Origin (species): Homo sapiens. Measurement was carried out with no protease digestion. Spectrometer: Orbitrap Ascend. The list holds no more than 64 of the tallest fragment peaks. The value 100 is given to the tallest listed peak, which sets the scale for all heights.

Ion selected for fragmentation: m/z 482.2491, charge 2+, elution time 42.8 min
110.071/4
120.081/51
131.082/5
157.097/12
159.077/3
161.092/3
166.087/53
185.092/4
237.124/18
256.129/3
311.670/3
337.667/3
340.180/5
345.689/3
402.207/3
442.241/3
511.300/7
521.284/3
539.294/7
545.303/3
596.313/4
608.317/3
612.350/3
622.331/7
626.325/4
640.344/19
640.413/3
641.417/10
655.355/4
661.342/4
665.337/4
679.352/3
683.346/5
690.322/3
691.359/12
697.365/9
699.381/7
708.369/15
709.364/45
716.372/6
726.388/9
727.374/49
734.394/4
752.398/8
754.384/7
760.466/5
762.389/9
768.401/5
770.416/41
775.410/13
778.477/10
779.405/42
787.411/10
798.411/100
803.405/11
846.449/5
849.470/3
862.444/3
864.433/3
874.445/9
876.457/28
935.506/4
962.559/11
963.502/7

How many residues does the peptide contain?
9 residues in total.

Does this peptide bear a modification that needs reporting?
No.

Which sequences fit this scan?
TPGIRDSAF [highly likely]

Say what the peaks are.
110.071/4 [n/a]
120.081/51 [immonium F]
131.082/5 [internal SA-CO]
157.097/12 [n/a]
159.077/3 [internal SA]
161.092/3 [n/a]
166.087/53 [y1]
185.092/4 [n/a]
237.124/18 [y2]
256.129/3 [b3]
311.670/3 [b6-H2O 2+]
337.667/3 [n/a]
340.180/5 [n/a]
345.689/3 [n/a]
402.207/3 [n/a]
442.241/3 [internal GIRD]
511.300/7 [n/a]
521.284/3 [n/a]
539.294/7 [internal PGIRD]
545.303/3 [n/a]
596.313/4 [n/a]
608.317/3 [n/a]
612.350/3 [a6]
622.331/7 [b6-H2O]
626.325/4 [internal PGIRDS]
640.344/19 [b6]
640.413/3 [n/a]
641.417/10 [n/a]
655.355/4 [n/a]
661.342/4 [n/a]
665.337/4 [n/a]
679.352/3 [n/a]
683.346/5 [n/a]
690.322/3 [n/a]
691.359/12 [n/a]
697.365/9 [n/a]
699.381/7 [a7]
708.369/15 [y6]
709.364/45 [b7-H2O]
716.372/6 [n/a]
726.388/9 [n/a]
727.374/49 [b7]
734.394/4 [n/a]
752.398/8 [n/a]
754.384/7 [n/a]
760.466/5 [n/a]
762.389/9 [n/a]
768.401/5 [n/a]
770.416/41 [a8]
775.410/13 [n/a]
778.477/10 [n/a]
779.405/42 [n/a]
787.411/10 [n/a]
798.411/100 [b8]
803.405/11 [n/a]
846.449/5 [n/a]
849.470/3 [n/a]
862.444/3 [y8]
864.433/3 [n/a]
874.445/9 [n/a]
876.457/28 [n/a]
935.506/4 [n/a]
962.559/11 [n/a]
963.502/7 [n/a]
Another precursor seems to contribute: SPAYRDLAA [z=2] - y2 161.092, b2 185.092, y5 545.303, b6 690.322, y7 779.405, b7 803.405, b8 874.445, y8 876.457